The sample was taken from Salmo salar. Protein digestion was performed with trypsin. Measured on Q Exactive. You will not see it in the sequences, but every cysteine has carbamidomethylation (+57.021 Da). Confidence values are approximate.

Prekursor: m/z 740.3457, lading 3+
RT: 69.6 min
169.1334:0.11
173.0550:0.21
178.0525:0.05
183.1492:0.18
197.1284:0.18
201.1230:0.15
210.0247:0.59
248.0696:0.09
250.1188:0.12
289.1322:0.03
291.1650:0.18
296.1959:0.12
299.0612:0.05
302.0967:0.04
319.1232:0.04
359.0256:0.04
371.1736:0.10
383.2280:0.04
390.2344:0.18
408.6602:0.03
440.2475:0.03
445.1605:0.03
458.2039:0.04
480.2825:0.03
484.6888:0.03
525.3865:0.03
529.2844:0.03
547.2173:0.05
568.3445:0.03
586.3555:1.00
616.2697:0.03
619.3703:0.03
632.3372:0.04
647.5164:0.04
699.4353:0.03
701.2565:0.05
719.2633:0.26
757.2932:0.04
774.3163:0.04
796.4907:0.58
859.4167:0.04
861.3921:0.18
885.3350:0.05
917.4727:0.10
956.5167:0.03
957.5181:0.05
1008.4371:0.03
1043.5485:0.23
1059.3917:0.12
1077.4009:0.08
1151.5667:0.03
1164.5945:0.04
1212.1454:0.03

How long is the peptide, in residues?
Residue count: 19.

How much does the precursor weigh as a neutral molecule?
Taking the proton mass 1.00728 off the m/z and then multiplying by 3 gives 2218.015 Da.

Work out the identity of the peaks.
y3 291.17; y4 390.23; y6 586.36; y7 699.44; y8 796.49; y9 956.52; y10 1043.55; b1 173.06; b2 302.10; b5 719.26; b6^2+ 408.66; b8 1077.40; b17^2+ 1008.44; y6-H2O 568.34; b5-H2O 701.26; b8-H2O 1059.39; internal-PV-CO 169.13; internal-PV 197.13; internal-TV 201.12; internal-SC 248.07; internal-CK 289.13; internal-PVV 296.20; internal-CPI 371.17; internal-PVVS 383.23; internal-PVVSG 440.25; internal-PCTV 458.20; internal-ECKE 547.22

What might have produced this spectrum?
[+43.0058]-EECKEPCTVSCPIPVVSGK (confidence 90%)